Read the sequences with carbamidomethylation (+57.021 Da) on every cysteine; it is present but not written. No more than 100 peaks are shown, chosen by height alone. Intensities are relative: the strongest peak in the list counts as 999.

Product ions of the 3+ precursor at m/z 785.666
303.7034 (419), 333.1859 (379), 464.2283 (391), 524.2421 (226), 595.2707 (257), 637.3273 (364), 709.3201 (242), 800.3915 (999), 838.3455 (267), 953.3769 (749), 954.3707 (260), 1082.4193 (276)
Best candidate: TLGDHIYPDSSSEDENMMSAR [99%]
PTMs: none; Elemental formula: C95H147N27O39S2; Calculated mass: 2353.9791 Da; Intensity explained: 86%; Protein match: serine-type D-Ala-D-Ala carboxypeptidase (pbp3, A0AAX1K1I9); Organism: Streptococcus mutans; Neutral mass: 2353.976 Da; Order taken from the database: T1-H5, P8-S12, S19-R21
Fragment annotation: 800.3915 b7, 953.3769 y8, 464.2283 y4, 333.1859 y3, 637.3273 b6, 1082.4193 y9, 838.3455 y7, 595.2707 y5, 709.3201 y6, 524.2421 b5

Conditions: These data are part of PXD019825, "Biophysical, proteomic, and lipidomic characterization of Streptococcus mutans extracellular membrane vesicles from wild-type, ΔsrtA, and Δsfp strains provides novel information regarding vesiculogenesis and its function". The origin of the sample is Streptococcus mutans serotype C. Enzyme: trypsin. Instrument | Q Exactive HF.